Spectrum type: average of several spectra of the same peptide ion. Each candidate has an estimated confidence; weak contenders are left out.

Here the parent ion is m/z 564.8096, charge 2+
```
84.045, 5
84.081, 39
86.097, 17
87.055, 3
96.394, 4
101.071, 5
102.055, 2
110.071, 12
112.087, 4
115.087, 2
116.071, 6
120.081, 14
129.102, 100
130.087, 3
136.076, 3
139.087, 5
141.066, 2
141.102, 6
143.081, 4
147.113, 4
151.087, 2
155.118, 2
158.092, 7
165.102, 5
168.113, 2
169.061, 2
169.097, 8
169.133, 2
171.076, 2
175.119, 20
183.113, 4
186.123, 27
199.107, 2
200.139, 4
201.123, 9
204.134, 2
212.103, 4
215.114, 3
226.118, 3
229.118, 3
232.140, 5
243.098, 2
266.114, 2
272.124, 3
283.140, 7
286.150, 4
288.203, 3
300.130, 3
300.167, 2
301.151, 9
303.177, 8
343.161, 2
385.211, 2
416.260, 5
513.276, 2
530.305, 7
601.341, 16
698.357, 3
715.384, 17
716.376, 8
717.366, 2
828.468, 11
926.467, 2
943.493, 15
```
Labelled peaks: 175.12: y1, 232.14: y2, 303.18: y3, 416.26: y4, 530.31: y5, 601.34: y6, 715.38: y7, 828.47: y8, 943.49: y9, 186.12: b2, 301.15: b3, 158.09: y1-NH3, 215.11: y2-NH3, 286.15: y3-NH3, 513.28: y5-NH3, 698.36: y7-NH3, 926.47: y9-NH3, 168.11: b2-H2O, 169.10: b2-NH3, 283.14: b3-H2O, 300.13: int. NAN, 343.16: int. N(deam)LN, 84.08: Imm-K-NH3, 86.10: Imm-L/I, 87.06: Imm-N, 112.09: Imm-R-NH3, 716.38: y7 13C
Top candidate: GKN(deam)LNANIAGR [near certain, 99%]
Mods: deamidation on N3
Elemental formula: C46H81N17O16
Theoretical neutral mass: 1127.6047 Da
Bond coverage: 9 of 10
Residues whose order the peaks leave open: G1-K2

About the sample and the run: The sample derives from Escherichia coli. Fragmented using HCD.